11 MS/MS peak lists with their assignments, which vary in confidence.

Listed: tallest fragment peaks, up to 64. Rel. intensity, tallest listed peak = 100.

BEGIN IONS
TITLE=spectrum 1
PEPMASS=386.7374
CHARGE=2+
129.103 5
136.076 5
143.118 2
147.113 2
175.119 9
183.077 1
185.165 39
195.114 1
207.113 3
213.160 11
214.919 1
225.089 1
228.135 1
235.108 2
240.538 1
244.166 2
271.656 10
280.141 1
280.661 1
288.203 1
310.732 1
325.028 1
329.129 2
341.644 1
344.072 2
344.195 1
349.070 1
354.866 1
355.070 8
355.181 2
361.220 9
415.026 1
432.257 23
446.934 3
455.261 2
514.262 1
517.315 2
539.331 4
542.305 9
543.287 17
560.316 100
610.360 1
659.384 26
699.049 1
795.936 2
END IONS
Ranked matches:
1) IVQASVR - 98%
Bond coverage: 5 of 6
Marked peaks: 560.316 is y5; 185.165 is a2; 659.384 is y6; 432.257 is y4; 543.287 is y5-NH3; 213.160 is b2; 271.656 is y5-H2O(2+); 175.119 is y1; 542.305 is y5-H2O; 361.220 is y3; 280.661 is y5(2+); 344.195 is y3-NH3; 228.135 is internal-VQ

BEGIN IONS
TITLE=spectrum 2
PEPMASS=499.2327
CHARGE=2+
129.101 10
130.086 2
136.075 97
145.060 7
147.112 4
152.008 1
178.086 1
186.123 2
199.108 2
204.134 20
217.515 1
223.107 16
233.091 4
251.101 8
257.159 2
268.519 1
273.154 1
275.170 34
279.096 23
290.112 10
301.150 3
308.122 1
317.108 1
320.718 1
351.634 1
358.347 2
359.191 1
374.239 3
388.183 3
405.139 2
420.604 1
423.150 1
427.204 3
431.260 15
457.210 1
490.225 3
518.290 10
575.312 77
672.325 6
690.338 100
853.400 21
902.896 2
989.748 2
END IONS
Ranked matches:
1) GSYDGSGVAGK - 99%
Bond coverage: 9 of 10
Marked peaks: 690.338 is y8; 136.075 is imm(Y); 575.312 is y7; 275.170 is y3; 279.096 is internal-YD; 853.400 is y9; 204.134 is y2; 223.107 is internal-SY-CO; 431.260 is y5; 129.101 is y1-H2O; 518.290 is y6; 290.112 is b3-H2O; 251.101 is internal-SY; 145.060 is b2; 672.325 is y8-H2O; 147.112 is y1; 233.091 is internal-SY-H2O; 490.225 is parent-H2O(2+); 374.239 is y4; 301.150 is internal-GSGV; 427.204 is y9(2+); 257.159 is y3-H2O; 405.139 is b4-H2O; 186.123 is y2-H2O; 130.086 is y1-NH3; 423.150 is b4; 317.108 is internal-DGSG; 308.122 is b3

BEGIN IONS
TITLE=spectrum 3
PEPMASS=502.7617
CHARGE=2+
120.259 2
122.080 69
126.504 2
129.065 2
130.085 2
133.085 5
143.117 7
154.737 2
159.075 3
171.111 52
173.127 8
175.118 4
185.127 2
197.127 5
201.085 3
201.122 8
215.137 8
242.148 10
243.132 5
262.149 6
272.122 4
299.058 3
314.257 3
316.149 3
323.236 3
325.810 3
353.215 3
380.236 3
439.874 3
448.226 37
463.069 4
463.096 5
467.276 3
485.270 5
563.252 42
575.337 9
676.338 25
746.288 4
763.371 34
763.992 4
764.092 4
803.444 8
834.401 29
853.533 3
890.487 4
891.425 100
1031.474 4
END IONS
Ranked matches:
1) LGASLDWSR - 99%
Bond coverage: 8 of 8
Marked peaks: 891.425 is y8; 171.111 is b2; 563.252 is y4; 448.226 is y3; 763.371 is y6; 834.401 is y7; 676.338 is y5; 242.148 is b3; 173.127 is internal-SL-CO; 201.122 is internal-SL; 143.117 is a2; 262.149 is y2; 175.118 is y1; 316.149 is internal-SLD; 159.075 is internal-AS; 129.065 is internal-GA

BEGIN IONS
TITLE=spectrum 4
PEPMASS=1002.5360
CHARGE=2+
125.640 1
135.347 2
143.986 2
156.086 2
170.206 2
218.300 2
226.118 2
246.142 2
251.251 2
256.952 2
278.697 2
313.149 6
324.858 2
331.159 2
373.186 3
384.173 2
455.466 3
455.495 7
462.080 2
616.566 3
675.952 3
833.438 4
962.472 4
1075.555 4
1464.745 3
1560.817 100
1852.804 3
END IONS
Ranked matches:
1) TTQLPQFILEEEISSLR - 90%
Bond coverage: 5 of 16
Marked peaks: 1560.817 is y13; 313.149 is b3-H2O; 1075.555 is y9; 962.472 is y8; 833.438 is y7; 373.186 is internal-PQF; 331.159 is b3; 226.118 is internal-PQ

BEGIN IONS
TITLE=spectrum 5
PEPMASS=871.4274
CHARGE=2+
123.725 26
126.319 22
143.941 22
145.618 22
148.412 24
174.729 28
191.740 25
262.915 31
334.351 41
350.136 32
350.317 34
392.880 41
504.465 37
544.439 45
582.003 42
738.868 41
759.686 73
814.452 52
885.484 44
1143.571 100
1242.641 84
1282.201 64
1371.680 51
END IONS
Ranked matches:
1) NQQEVEEAANAAAVAAR - 90%
Bond coverage: 5 of 16
Marked peaks: 1143.571 is y12; 1242.641 is y13; 814.452 is y9; 1371.680 is y14; 885.484 is y10

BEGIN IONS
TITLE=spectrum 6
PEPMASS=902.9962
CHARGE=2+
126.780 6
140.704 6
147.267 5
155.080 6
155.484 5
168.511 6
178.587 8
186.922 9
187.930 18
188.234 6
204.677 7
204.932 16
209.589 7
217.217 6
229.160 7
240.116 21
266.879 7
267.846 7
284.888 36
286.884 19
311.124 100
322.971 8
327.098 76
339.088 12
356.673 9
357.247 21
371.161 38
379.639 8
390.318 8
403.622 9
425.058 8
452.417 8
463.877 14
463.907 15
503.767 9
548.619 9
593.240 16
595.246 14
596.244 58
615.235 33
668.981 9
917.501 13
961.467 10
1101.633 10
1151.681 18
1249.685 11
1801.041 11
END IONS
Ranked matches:
1) TSTPGIFAIGDVAAFPLK - 60%
Marked peaks: 357.247 is y3; 917.501 is y9; 1101.633 is y11

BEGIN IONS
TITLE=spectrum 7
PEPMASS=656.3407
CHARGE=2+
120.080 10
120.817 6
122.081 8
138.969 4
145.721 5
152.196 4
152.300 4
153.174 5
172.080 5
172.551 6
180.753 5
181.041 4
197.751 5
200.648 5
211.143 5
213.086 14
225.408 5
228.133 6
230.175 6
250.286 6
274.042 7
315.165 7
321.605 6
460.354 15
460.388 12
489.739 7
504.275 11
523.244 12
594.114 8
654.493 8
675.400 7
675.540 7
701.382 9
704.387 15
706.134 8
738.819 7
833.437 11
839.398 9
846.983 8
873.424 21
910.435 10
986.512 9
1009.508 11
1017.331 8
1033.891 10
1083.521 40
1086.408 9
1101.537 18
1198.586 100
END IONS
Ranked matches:
1) IPDLGDENTPLK - 45%
2) LPDLGDENTPLK - 45%
I/L variants: identical fragment masses.
Marked peaks (top candidate): 1198.586 is y11; 1083.521 is y10-H2O; 873.424 is y8; 1101.537 is y10; 986.512 is y9; 701.382 is y6; 211.143 is b2

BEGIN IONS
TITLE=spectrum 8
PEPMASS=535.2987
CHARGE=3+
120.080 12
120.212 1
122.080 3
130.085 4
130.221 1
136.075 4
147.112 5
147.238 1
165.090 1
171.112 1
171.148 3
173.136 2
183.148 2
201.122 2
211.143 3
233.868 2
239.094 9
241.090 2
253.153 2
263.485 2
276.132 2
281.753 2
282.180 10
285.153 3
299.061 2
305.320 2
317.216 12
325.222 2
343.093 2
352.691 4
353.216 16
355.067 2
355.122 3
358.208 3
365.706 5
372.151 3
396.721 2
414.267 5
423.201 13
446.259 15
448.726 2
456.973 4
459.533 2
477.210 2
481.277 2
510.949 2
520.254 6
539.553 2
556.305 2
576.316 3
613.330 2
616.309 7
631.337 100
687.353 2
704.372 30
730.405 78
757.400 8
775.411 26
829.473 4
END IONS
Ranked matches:
1) QFFPLAAVVGQEGIK - 99%
Bond coverage: 10 of 14
Marked peaks: 631.337 is y6; 730.405 is y7; 704.372 is b6; 775.411 is b7; 353.216 is internal-PLAA; 446.259 is y4; 423.201 is b3; 317.216 is y3; 120.080 is imm(F); 282.180 is internal-PLA; 757.400 is b7-H2O; 616.309 is b5-NH3; 520.254 is b4; 147.112 is y1; 365.706 is y7(2+); 829.473 is y8; 130.085 is y1-NH3; 285.153 is internal-VGQ; 358.208 is internal-FPL; 211.143 is internal-PL; 372.151 is internal-GQEG; 613.330 is y6-H2O; 556.305 is y5-H2O; 687.353 is b6-NH3; 183.148 is internal-PL-CO; 276.132 is b2; 171.112 is internal-AV

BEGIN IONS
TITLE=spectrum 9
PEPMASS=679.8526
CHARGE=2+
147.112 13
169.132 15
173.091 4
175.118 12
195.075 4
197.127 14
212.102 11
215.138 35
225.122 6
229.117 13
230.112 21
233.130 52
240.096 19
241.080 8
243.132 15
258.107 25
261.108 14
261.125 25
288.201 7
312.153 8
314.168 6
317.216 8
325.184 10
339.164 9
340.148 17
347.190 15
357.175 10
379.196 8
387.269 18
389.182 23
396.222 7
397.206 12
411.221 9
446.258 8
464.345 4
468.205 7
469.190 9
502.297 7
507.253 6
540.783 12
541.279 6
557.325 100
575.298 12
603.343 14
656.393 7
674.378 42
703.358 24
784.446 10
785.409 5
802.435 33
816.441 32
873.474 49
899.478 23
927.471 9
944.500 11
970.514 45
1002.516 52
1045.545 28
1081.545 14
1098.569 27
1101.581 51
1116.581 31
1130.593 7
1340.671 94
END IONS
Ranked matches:
1) QEVEAQATDVLR - 90%
Bond coverage: 10 of 11
Marked peaks: 1002.516 is y9; 1101.581 is y10; 873.474 is y8; 674.378 is y6; 802.435 is y7; 258.107 is b2; 230.112 is a2; 240.096 is b2-H2O; 387.269 is y3; 340.148 is b3-NH3; 603.343 is y5; 175.118 is y1; 357.175 is b3; 469.190 is b4-NH3; 339.164 is b3-H2O; 241.080 is b2-NH3; 502.297 is y4; 468.205 is b4-H2O; 288.201 is y2; 785.409 is y7-NH3

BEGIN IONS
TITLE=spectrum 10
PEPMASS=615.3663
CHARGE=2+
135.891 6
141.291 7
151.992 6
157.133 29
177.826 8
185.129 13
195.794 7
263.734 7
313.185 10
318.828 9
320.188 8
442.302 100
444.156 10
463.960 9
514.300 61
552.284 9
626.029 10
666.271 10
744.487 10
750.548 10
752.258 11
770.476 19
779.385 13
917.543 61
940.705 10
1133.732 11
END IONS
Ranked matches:
1) ALQFNTLPVVK - 90%
Bond coverage: 4 of 10
Marked peaks: 442.302 is y4; 917.543 is y8; 514.300 is y9-H2O(2+); 157.133 is a2; 770.476 is y7; 185.129 is b2; 313.185 is b3

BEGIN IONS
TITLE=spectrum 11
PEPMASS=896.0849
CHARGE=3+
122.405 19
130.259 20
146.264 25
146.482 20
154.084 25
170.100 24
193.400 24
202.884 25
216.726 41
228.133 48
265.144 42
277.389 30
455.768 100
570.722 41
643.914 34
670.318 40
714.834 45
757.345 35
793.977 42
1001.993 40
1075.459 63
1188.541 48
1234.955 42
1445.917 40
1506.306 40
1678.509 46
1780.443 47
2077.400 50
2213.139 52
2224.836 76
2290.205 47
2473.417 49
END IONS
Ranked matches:
1) GGLASGQGTDASQVQAALDMASSFASMK - 60%
Marked peaks: 228.133 is b3; 670.318 is y6; 757.345 is y7

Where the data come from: The sample under study is from Arabidopsis thaliana. For digestion, trypsin was used. The data come from Q Exactive. These are deconvoluted peaks, so an ion of higher charge, the precursor included, can appear at its 1+ m/z.